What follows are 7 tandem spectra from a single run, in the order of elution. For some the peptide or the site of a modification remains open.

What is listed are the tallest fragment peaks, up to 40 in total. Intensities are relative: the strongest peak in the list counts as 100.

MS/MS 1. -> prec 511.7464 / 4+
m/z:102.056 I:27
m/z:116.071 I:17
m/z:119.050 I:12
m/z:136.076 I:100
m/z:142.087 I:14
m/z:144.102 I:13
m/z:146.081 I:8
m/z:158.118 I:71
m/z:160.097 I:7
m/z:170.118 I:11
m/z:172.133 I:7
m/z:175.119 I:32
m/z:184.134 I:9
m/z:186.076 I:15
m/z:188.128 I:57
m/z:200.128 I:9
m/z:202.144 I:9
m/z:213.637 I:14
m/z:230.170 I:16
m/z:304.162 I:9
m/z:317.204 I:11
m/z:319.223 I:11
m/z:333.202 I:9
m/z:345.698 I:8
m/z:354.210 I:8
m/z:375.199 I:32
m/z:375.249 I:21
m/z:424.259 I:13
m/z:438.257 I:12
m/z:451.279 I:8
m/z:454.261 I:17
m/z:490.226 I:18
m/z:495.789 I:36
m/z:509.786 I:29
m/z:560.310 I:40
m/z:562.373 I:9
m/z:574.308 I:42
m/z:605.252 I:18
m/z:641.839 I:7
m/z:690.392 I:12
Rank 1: [+229.1629]-SHPRPAE[+14.0157]EYEDDAER
Assignment confidence: fairly confident, 85%
Close rivals: another sequence or form (doubtful, 15%)
Precursor mass error: +3.3 ppm; Matched intensity: 48%
Peak assignments:
136.076 Imm-Y
574.308 b8^2
375.199 y3
175.119 y1
509.786 b7^2
102.056 Imm-E
490.226 y4
605.252 y5
454.261 b2
230.170 intact tag
438.257 b6^2
690.392 b4-17
317.204 b1
304.162 y2
354.210 b4^2
345.698 b4-17^2

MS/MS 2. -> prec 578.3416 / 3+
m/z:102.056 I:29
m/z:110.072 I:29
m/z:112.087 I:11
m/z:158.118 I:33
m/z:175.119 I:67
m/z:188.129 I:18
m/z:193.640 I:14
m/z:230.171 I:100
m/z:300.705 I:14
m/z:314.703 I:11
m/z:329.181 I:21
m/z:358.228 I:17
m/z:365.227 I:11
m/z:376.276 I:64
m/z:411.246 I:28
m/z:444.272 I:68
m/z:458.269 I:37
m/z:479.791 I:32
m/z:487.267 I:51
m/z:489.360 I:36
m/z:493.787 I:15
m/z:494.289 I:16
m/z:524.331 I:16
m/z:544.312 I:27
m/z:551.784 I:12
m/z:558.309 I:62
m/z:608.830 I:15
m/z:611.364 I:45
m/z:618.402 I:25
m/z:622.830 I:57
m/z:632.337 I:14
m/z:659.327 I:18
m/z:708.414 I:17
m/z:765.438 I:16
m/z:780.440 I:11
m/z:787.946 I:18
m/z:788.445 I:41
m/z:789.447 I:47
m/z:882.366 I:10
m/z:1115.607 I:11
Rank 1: [+229.1629]-K[+229.1629]GD[-18.0106]SSAEELK[+229.1629]
Assignment confidence: tentative, 60%
Close rivals: [+229.1629]-K[+229.1629]GDS[-18.0106]SAEELK[+229.1629] (doubtful, 15%); [+229.1629]-K[+229.1629]GDSS[-18.0106]AEELK[+229.1629] (doubtful, 15%)
These differ only in where the modification sits.
Peak assignments for the leading candidate:
230.171 intact tag
376.276 y1
558.309 b7^2
622.830 b8^2
458.269 b5^2
489.360 y2
102.056 Imm-E
618.402 y3
494.289 b6^2 M+1
493.787 b6^2
1115.607 b7

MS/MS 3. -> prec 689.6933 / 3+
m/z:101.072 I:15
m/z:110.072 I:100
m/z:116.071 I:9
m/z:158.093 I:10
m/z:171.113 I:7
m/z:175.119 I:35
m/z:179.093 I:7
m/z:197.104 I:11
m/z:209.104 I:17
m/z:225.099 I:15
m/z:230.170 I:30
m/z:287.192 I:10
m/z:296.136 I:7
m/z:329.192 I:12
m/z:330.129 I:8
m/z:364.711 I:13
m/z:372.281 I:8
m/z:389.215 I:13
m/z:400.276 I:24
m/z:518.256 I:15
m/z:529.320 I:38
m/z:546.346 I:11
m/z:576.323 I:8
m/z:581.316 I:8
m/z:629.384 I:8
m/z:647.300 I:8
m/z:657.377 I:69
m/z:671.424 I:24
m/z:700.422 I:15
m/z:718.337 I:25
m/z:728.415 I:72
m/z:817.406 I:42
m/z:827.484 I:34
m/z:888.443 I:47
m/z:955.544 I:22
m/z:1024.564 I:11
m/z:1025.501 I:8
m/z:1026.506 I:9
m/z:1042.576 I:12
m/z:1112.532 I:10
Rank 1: [+229.1629]-GIEQAVQSHAVAEEE[+14.0157]AR
Assignment confidence: fairly confident, 85%
Close rivals: another sequence or form (doubtful, 15%)
Precursor mass error: -0.7 ppm; Matched intensity: 90%
Peak assignments:
110.072 Imm-H
728.415 b5
657.377 b4
888.443 y8
817.406 y7
529.320 b3
175.119 y1
827.484 b6
230.170 intact tag
718.337 y6
400.276 b2
955.544 b7
209.104 internal HA
225.099 internal SH
700.422 a5
101.072 Imm-Q
518.256 y4
389.215 y3
1042.576 b8
1024.564 b8-18
197.104 internal SH-28
287.192 b1
1112.532 y10
158.093 y1-17
1026.506 y9 M+1
581.316 b9-18^2
372.281 a2
1025.501 y9
647.300 y5
629.384 a4
330.129 internal AEE
171.113 internal AV
296.136 internal SHA

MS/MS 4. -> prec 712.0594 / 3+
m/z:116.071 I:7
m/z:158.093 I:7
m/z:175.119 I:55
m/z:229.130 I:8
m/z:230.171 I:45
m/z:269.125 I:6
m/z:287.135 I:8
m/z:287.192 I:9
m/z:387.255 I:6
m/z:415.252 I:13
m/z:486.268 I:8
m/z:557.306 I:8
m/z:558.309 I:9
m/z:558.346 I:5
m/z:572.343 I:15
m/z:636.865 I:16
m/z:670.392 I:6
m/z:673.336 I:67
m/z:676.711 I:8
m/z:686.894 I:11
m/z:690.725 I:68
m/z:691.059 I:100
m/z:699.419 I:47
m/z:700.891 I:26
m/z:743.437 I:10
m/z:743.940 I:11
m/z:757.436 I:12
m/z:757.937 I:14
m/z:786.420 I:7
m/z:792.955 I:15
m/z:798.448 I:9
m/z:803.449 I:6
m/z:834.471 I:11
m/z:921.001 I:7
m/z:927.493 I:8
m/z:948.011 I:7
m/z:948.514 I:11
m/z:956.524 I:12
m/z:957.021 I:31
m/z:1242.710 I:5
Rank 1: [+229.1629]-GQE[+14.0157]DLK[+229.1629]EQLAM[+15.9949]VER
Assignment confidence: fairly confident, 90%
Precursor mass error: +2.7 ppm; Matched intensity: 72%
Peak assignments:
691.059 precursor-64^3 M+1
690.725 precursor-64^3
673.336 b4
175.119 y1
230.171 intact tag
700.891 b8^2
636.865 b7^2
572.343 b6^2
792.955 b10^2
757.937 b9^2 M+1
415.252 b2
757.436 b9^2
798.448 y7-64
287.192 b1
558.309 b3
486.268 y4-64
927.493 y8-64
557.306 y5-64
287.135 y2-17
158.093 y1-17
786.420 b5
670.392 y6-64
387.255 a2

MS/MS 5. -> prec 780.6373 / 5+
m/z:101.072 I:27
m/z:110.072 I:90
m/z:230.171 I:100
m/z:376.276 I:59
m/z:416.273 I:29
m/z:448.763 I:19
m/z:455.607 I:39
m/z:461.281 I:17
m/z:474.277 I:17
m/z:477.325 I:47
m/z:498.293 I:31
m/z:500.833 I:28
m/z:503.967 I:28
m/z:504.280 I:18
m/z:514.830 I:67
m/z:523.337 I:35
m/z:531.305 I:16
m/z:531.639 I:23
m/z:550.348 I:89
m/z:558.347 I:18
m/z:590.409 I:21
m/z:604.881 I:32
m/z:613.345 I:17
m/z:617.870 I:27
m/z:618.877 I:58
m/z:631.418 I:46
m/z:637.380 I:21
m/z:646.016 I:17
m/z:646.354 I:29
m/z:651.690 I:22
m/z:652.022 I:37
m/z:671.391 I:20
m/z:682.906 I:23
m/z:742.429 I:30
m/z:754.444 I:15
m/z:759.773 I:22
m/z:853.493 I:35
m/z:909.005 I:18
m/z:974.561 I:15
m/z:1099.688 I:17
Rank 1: not identified

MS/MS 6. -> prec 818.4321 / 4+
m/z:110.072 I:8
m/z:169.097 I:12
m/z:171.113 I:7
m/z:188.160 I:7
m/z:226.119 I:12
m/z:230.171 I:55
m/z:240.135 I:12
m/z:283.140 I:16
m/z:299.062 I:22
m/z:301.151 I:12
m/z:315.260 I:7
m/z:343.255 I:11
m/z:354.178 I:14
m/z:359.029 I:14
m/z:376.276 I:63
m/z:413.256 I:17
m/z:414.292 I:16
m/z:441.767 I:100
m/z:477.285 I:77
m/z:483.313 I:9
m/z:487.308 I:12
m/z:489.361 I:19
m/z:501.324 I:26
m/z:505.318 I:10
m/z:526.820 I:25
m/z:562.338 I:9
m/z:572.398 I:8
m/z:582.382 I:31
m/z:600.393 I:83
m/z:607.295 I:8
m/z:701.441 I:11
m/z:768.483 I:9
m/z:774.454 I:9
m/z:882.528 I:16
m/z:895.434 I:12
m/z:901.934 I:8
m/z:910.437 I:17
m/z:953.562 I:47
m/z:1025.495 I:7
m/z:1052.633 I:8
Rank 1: [+229.1629]-LASVPAGGAVAVSAAPGSAAPAAGSAPAAAEEK[+229.1629] with a calcium ion in place of two protons (+37.947 Da) (unlocalised)
Assignment confidence: tentative, 40%
Close rivals: another sequence or form (tentative, 60%)
Peak assignments:
600.393 b4
376.276 y1
230.171 intact tag
953.562 b9
582.382 b4-18
501.324 b3
910.437 y18^2
283.140 internal PAGG
882.528 b8
414.292 b2
354.178 internal PAGGA
487.308 y2-18
226.119 internal PAG
240.135 internal AAP
169.097 internal PA
343.255 b1
505.318 y2
483.313 b3-18
768.483 b6
572.398 a4
1052.633 b10
901.934 y18-17^2
315.260 a1
171.113 internal AV

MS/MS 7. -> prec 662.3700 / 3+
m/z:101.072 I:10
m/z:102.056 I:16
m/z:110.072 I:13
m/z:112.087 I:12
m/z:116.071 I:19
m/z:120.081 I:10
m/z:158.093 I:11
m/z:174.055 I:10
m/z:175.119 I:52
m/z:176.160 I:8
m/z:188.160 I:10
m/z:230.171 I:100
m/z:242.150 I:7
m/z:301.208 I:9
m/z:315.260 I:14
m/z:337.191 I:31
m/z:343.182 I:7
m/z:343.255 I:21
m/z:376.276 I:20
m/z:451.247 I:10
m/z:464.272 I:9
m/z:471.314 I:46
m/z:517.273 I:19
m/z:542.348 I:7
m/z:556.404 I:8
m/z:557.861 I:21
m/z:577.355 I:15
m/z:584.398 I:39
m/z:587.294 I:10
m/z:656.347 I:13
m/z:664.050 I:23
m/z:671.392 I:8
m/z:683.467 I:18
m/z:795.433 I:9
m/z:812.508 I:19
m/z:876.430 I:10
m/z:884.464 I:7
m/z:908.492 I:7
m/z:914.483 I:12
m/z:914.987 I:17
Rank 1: [+229.1629]-IQLVEEE[+14.0157]LDRAQE[+14.0157]R
Assignment confidence: tentative, 45%
Close rivals: [+229.1629]-IQLVEE[+14.0157]ELDRAQE[+14.0157]R (tentative, 45%)
These differ only in where the modification sits.
Peak assignments for the leading candidate:
230.171 intact tag
175.119 y1
471.314 b2
584.398 b3
337.191 y5^2
343.255 b1
812.508 b5
517.273 y4
683.467 b4
102.056 Imm-E
315.260 a1
656.347 y5-17
112.087 Imm-R-17
158.093 y1-17
451.247 y7^2
587.294 y9^2
101.072 Imm-Q
556.404 a3
884.464 y7-17
242.150 internal QL

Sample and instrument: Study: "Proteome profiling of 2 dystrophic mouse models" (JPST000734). Sample species: Mus musculus. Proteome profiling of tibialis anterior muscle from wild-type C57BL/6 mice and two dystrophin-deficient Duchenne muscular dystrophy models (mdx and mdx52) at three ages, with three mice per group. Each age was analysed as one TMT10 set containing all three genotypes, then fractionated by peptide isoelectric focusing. Sample details: strain: C57BL/6 background; material: tibialis anterior muscle; health: mixed: healthy and Duchenne muscular dystrophy models; time: 80 weeks of age; multiplexed genotypes: wild type, mdx, mdx52 (3 mice each); fraction: IEF fraction 64. Digestion protease: trypsin. Fragmentation was carried out by HCD, with Q Exactive as the instrument.